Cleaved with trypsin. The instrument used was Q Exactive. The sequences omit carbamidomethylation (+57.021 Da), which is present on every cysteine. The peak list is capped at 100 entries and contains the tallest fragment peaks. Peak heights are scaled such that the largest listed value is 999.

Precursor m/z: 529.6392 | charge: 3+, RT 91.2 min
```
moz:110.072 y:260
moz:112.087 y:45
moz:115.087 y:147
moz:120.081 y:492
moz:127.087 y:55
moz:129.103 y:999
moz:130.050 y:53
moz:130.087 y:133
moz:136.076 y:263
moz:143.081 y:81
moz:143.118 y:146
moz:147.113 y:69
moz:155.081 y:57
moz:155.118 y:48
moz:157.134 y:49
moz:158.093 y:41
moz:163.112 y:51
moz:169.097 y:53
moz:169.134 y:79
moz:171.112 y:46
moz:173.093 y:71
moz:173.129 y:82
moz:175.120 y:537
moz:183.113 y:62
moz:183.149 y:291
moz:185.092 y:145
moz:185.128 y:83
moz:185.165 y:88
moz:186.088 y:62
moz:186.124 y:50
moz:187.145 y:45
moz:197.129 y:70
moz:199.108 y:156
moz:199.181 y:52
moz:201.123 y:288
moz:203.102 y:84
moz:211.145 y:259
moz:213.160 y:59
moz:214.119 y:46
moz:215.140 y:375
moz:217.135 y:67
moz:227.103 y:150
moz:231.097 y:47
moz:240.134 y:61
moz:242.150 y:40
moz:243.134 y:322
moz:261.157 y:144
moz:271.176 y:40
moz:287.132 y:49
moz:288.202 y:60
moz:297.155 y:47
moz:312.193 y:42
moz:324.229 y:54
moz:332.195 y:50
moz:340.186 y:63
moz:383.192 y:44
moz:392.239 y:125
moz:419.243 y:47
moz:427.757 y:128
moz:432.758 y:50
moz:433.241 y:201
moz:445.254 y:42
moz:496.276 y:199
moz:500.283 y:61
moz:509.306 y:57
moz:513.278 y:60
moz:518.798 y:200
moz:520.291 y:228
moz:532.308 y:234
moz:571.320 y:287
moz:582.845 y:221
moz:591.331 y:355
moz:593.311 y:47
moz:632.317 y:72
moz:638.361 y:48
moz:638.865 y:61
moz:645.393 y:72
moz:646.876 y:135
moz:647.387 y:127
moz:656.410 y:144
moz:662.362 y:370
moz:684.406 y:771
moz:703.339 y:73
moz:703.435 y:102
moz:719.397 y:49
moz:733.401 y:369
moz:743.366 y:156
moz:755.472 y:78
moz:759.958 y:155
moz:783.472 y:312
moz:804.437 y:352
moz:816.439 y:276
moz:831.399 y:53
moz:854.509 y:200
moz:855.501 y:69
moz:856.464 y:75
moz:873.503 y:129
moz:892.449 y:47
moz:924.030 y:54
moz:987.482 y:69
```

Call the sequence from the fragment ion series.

The neutral mass is 1585.896 Da for the 3+ precursor at m/z 529.6392.

Take water plus a proton (19.018) as the start and read the y series from the C-terminus:
y1 175.120: +156.102 = R
y2 288.202: +113.082 = L/I
y3 419.243: +131.041 = M
y4 520.291: +101.048 = T
y5 591.331: +71.040 = A
y6 662.362: +71.031 = A
y7 733.401: +71.039 = A
y8 804.437: +71.036 = A
The gap from the last y ion to the whole peptide (MH+) is 782.47, which corresponds to residues left unassigned

The b-ion series, read from the N-terminus, with a start of 1.007 (one proton):
b? 500.283: +499.276 = residues left unassigned
b? 571.320: +71.037 = A
b? 684.406: +113.086 = L/I
b? 783.472: +99.066 = V
b? 854.509: +71.037 = A

Sequence with mass gaps: <499.276>ALVAAAATMLR. I and L are not distinguished.

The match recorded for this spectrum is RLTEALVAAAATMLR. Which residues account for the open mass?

RLTE weighs 499.275, for the gap of 499.276.
The whole peptide comes to 1585.897 Da, against 1585.896 measured.

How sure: 0.99
Assigned peaks: 112.087 -> imm R-NH3 | 127.087 -> b2-NH3++ | 158.093 -> y1-NH3+ | 175.120 -> y1+ | 186.124 -> b3++ | 214.119 -> int. AAA | 242.150 -> int. VAA | 271.176 -> y2-NH3+ | 288.202 -> y2+ | 392.239 -> b7++ | 419.243 -> y3+ | 427.757 -> b8++ | 500.283 -> b4+ | 520.291 -> y4+ | 571.320 -> b5+ | 591.331 -> y5+ | 656.410 -> a6+ | 662.362 -> y6+ | 684.406 -> b6+ | 733.401 -> y7+ | 755.472 -> a7+ | 783.472 -> b7+ | 804.437 -> y8+ | 854.509 -> b8+
Likely co-fragmented peptide: TTMPILANVLVTANK, charge 3, m/z 529.31; its peaks: 147.113 -> y1+ | 203.102 -> b2+ | 261.157 -> y2+ | 332.195 -> y3+ | 433.241 -> y4+ | 532.308 -> y5+ | 645.393 -> y6+